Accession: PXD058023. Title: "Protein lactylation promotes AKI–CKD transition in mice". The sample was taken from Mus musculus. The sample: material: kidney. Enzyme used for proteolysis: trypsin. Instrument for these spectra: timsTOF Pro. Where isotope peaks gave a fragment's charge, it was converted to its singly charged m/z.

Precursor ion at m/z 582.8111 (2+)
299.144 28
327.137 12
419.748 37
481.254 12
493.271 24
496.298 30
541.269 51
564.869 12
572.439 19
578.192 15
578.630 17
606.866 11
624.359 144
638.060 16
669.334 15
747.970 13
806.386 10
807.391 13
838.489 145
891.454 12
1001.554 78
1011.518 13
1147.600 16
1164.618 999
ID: YYK[+86.0368]QHLAR
Probability correct: 90%
Other candidates: -
Formula: C54H81N15O14 | Intensity explained: 89% | Bonds covered: 5 of 7 | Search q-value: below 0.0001 | Order not fixed by the main ion series: L6-R8
Fragment matches: 496.298 is y4; 624.359 is y5; 838.489 is y6; 419.748 is y6(2+); 1001.554 is y7; 327.137 is b2; 541.269 is b3; 669.334 is b4; 806.386 is b5; 299.144 is a2; 1164.618 is prec